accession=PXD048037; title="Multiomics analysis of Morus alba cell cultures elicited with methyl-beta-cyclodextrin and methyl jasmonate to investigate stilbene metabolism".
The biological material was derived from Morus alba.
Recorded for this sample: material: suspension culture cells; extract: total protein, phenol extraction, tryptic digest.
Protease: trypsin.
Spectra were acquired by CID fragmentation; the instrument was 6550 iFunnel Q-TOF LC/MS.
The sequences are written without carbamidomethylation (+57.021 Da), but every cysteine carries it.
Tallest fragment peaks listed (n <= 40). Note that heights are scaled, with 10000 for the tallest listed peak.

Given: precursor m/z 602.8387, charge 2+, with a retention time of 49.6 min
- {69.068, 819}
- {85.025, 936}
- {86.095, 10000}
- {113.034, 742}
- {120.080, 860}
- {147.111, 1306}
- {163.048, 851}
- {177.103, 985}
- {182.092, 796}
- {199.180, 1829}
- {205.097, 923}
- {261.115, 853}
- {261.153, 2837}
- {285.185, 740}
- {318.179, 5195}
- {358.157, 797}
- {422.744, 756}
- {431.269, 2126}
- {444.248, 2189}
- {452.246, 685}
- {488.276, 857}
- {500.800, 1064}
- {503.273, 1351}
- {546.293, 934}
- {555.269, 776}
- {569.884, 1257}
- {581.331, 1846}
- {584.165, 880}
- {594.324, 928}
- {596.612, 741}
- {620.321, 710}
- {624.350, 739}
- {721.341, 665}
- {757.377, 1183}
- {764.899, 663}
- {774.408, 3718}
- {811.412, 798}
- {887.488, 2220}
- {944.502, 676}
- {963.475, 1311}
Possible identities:
1) GFILGK(+43.01)DAVNK 85%
2) another sequence or form 15%
PTMs: carbamylation on K6
Formula: C54H89N15O16
Theoretical neutral mass: 1203.6612 Da
Error: +1.4 ppm
Matched intensity: 64%
Bond coverage: 8 of 10
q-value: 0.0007
Stretches of unproven order: G1-F2, A8-V9
Peak annotations: L/I immonium 86.10, F immonium 120.08, y1 147.11, a2 177.10, b2 205.10, y2 261.15, b3 318.18, b4 431.27, y8^2+ 444.25, b5 488.28, y9^2+ 500.80, y5 546.29, precursor-NH3^2+ 594.32, b7-NH3 757.38, b7 774.41, y8 887.49, b9 944.50